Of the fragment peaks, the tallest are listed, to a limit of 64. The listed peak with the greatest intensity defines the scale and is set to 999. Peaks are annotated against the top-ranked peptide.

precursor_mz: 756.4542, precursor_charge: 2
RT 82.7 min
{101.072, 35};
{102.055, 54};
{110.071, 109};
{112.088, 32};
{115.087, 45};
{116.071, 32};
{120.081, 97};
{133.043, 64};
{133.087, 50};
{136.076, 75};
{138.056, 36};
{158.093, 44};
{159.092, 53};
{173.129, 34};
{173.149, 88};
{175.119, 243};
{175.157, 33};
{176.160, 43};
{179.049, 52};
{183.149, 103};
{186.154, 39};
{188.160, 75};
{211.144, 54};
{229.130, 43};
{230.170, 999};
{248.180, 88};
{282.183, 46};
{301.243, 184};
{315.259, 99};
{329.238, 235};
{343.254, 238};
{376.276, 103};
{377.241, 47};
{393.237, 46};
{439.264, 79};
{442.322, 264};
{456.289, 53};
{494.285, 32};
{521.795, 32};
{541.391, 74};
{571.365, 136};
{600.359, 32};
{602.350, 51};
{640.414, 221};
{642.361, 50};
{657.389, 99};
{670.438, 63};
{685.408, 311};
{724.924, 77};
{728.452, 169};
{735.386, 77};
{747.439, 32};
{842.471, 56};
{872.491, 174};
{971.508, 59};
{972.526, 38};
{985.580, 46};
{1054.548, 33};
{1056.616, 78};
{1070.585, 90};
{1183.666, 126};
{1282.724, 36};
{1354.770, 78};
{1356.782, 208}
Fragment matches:
  102.055 imm E
  112.088 imm R-NH3
  158.093 y1-NH3
  175.119 y1
  229.130 y2-NH3
  230.170 intact tag
  282.183 internal IAP
  301.243 a1
  329.238 b1
  439.264 y4-NH3
  442.322 b2
  456.289 y4
  541.391 b3
  640.414 y6
  670.438 b4
  842.471 y8
  872.491 b6
  971.508 y9
  985.580 b7
  1056.616 b8
  1070.585 y10
  1183.666 y11
Proposed sequence: [TMT6plex]-VLVESDIAPIAR
Estimated probability: 0.99
Alternatives: none close
Modifications: a TMT 6/10/11-plex tag on the N-terminus
Molecular formula: C65[13C]4H119N16[15N]O20
Monoisotopic mass: 1510.8922 Da
Intensity explained: 50%
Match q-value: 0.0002
Protein: Alpha-2-macroglobulin (A2M, F6RI47)
Species: Equus caballus
Termini: one end was not made by the enzyme
Residues the ladder does not order: S5-D6, P9-A11

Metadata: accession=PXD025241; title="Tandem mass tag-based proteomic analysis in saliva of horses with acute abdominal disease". The specimen is from Equus caballus. Saliva collected by Salivette; acetone precipitation, DTT reduction, iodoacetamide alkylation, trypsin digestion, TMT 6-plex labelling with pooled internal standard; nano-LC (UltiMate 3000 RSLCnano) with Q Exactive Plus MS/MS. Recorded for this sample: material: saliva; mixed conditions: acute abdominal disease and healthy horses with pooled internal standard. The protease here was trypsin. The mass spectrometer was Q Exactive Plus.